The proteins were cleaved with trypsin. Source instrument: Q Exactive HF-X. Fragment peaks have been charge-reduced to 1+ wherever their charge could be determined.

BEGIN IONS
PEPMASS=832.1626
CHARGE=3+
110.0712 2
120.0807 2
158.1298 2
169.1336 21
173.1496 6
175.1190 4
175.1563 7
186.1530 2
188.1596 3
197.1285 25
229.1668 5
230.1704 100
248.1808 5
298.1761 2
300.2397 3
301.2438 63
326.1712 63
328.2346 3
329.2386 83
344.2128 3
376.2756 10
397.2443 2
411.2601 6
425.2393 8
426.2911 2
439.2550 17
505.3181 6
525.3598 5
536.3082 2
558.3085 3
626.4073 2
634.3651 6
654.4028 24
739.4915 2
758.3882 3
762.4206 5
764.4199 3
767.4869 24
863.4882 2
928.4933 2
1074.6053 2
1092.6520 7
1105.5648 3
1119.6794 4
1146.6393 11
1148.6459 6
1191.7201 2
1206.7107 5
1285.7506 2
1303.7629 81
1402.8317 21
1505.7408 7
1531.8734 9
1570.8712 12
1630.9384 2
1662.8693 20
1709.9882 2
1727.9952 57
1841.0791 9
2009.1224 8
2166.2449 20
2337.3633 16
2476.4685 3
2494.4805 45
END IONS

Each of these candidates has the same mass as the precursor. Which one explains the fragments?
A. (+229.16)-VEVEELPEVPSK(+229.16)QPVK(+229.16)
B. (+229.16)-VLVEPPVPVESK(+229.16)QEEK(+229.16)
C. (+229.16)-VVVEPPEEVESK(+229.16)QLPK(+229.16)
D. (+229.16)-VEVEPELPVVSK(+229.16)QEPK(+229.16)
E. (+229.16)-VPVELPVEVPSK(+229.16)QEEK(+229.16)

E

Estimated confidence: firm
Peak identities:
169.1336: int PV-CO
197.1285: int PV
230.1704: whole tag
301.2438: a1
326.1712: int PVE
329.2386: b1
376.2756: y1
425.2393: int PVEV
426.2911: b2
439.2550: int PVEL
505.3181: y2
525.3598: b3
536.3082: int PVELP
626.4073: a4
634.3651: y3
654.4028: b4
739.4915: a5
762.4206: y4
767.4869: b5
928.4933: int PSK(+229.16)QEE
1092.6520: b8
1119.6794: y5
1191.7201: b9
1206.7107: y6
1285.7506: y7-H2O
1303.7629: y7
1402.8317: y8
1531.8734: y9
1630.9384: y10
1709.9882: y11-H2O
1727.9952: y11
1841.0791: y12
2166.2449: y15
2494.4805: prec